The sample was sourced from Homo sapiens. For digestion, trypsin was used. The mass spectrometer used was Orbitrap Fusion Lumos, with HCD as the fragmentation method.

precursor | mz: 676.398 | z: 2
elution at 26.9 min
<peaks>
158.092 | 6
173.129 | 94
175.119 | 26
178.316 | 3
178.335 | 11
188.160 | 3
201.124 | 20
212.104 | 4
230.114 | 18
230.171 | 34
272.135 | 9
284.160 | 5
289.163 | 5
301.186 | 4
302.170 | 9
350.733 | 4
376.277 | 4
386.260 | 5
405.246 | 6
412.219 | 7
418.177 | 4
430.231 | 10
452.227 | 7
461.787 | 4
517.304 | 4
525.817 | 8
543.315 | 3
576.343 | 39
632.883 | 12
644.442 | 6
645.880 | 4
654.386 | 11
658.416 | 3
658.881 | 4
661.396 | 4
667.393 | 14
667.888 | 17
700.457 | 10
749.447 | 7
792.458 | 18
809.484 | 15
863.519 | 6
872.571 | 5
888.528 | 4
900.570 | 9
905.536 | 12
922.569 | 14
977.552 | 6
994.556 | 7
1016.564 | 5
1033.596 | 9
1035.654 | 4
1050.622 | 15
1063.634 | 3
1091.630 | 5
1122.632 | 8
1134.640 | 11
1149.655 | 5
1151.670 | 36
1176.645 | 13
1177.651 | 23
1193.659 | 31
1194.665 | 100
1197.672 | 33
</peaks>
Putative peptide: SITQIK(tmt)YNR (very strong)
Mods: a TMT 6/10/11-plex tag on K6 | Theoretical neutral mass: 1350.7822 Da | Matched intensity: 61% | Cleavages seen: 8 of 8 | From protein: Eukaryotic translation initiation factor 3 subunit I (EIF3I, Q13347) | Organism: Homo sapiens
Peak identities:
| m/z | ion |
|---|---|
| 175.119 | y1+ |
| 289.163 | y2+ |
| 452.227 | y3+ |
| 809.484 | y4+ |
| 405.246 | y4++ |
| 922.569 | y5+ |
| 461.787 | y5++ |
| 1050.622 | y6+ |
| 525.817 | y6++ |
| 1151.670 | y7+ |
| 576.343 | y7++ |
| 632.883 | y8++ |
| 201.124 | b2+ |
| 302.170 | b3+ |
| 430.231 | b4+ |
| 543.315 | b5+ |
| 900.570 | b6+ |
| 1063.634 | b7+ |
| 158.092 | y1-NH3+ |
| 272.135 | y2-NH3+ |
| 792.458 | y4-NH3+ |
| 905.536 | y5-NH3+ |
| 1033.596 | y6-NH3+ |
| 517.304 | y6-NH3++ |
| 1134.640 | y7-NH3+ |
| 284.160 | b3-H2O+ |
| 412.219 | b4-H2O+ |
| 173.129 | a2+ |
| 667.393 | prec-H2O++ |
| 667.888 | prec-NH3++ |
| 212.104 | int TQ-H2O |
| 230.114 | int TQ |
| 700.457 | int TQIK(tmt) |
| 230.171 | cleaved tag |